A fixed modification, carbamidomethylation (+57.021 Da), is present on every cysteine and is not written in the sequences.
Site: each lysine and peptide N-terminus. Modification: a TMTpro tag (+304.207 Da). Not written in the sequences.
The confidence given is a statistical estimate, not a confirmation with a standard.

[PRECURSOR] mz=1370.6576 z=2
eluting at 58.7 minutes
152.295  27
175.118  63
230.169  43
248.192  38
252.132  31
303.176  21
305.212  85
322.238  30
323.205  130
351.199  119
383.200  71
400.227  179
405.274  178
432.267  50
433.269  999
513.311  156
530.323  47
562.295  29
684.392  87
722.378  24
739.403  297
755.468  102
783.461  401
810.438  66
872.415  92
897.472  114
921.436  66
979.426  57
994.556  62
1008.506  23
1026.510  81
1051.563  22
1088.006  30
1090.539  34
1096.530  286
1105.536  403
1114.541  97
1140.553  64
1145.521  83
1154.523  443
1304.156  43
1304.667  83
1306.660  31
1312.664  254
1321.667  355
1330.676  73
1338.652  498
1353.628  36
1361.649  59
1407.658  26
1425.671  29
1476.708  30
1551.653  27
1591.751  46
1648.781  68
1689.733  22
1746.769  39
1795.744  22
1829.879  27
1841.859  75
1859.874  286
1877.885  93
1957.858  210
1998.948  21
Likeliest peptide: QPPGVPNGPSS[Phospho]PTNESAPELPQR
Assignment confidence: 80%
Other candidates: QPPGVPNGPS[Phospho]SPTNESAPELPQR, probability 20%
Measured neutral mass: 2739.301 Da
Annotation under the best match: [(175.118, "y1"), (303.176, "y2"), (400.227, "y3"), (513.311, "y4"), (739.403, "y6"), (810.438, "y7"), (897.472, "y8"), (1026.510, "y9"), (1140.553, "y10"), (1338.652, "y12"), (1689.733, "y15"), (1746.769, "y16"), (1957.858, "y18"), (979.426, "y18++"), (1154.523, "y22++"), (433.269, "b1"), (530.323, "b2"), (684.392, "b4"), (783.461, "b5"), (994.556, "b7"), (383.200, "y3-NH3"), (722.378, "y6-NH3"), (1008.506, "y9-H2O"), (1591.751, "y15-H3PO4"), (1648.781, "y16-H3PO4"), (1859.874, "y18-H3PO4"), (1105.536, "y22-H3PO4++"), (1145.521, "y22-H2O++"), (405.274, "a1"), (755.468, "a5"), (1321.667, "precursor-H3PO4++"), (1361.649, "precursor-H2O++"), (252.132, "int(PPG)"), (351.199, "int(PPGV)"), (562.295, "int(PPGVPN)"), (305.212, "cleaved tag")]

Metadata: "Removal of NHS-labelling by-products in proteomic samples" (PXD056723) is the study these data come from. The study covers Homo sapiens and Bos taurus. Conditions of this sample: strain: Expi293; material: cell line tryptic peptides; treatment: pooled quench conditions; extract: phosphopeptide enriched (Zr IMAC); pooled channels: Tris, hydroxylamine, methylamine quench. The protein sample was treated with trypsin for digestion. How were the spectra acquired? On Orbitrap Ascend, using HCD.